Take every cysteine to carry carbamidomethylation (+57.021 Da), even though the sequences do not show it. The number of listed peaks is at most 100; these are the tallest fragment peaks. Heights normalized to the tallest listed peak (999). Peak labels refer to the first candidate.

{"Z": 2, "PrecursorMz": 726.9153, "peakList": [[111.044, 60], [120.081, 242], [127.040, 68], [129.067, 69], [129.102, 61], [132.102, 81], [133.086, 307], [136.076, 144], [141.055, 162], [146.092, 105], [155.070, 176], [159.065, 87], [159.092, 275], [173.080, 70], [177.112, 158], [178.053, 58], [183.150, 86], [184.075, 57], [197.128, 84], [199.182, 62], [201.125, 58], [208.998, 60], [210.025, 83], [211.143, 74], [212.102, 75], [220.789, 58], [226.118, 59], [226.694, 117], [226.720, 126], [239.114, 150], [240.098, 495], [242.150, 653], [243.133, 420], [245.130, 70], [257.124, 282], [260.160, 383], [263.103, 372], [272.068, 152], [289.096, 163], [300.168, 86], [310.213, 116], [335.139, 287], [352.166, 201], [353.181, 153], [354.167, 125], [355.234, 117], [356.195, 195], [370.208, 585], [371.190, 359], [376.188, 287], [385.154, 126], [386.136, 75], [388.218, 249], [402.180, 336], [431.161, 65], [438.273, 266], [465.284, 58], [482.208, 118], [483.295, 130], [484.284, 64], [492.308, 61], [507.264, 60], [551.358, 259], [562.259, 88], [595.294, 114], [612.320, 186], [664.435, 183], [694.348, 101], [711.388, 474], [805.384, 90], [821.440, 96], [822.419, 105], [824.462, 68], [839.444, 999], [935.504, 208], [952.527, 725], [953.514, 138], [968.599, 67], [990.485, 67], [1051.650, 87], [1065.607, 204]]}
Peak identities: 132.102 y1 +L; 260.160 y2 +Q; 388.218 y3 +Q; 1051.650 y9; 289.096 b2 +QC; 402.180 b3 +L; 612.320 b5 +PL; 711.388 b6 +V; 839.444 b7 +Q; 952.527 b8 +L; 1065.607 b9 +I; 242.150 y2-H2O; 243.133 y2-NH3; 370.208 y3-H2O; 371.190 y3-NH3; 483.295 y4-H2O; 272.068 b2-NH3; 385.154 b3-NH3; 482.208 b4-NH3; 595.294 b5-NH3; 821.440 b7-H2O; 822.419 b7-NH3; 935.504 b8-NH3; 310.213 int. PLV; 355.234 int. QLI; 438.273 int. PLVQ; 551.358 int. PLVQL; 664.435 int. PLVQLI
Match: QCLPLVQLIQQL (secure, 99%)
Mods: only the fixed ones
Precursor error: -0.7 ppm
Share of listed intensity explained: 54%
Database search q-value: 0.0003
Species: Homo sapiens
Cleavage: one end was not made by the enzyme

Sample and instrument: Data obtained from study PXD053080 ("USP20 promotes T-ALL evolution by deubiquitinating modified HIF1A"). Organism(s): Homo sapiens. Sample details: material: cell lysate immunoprecipitate; genotype: USP20-Flag overexpression; treatment: anti-Flag (USP20-Flag) pull-down. Proteolytic enzyme: trypsin. Instrument: Orbitrap Exploris 480. Charge deconvolution was applied to those fragments whose charge was readable.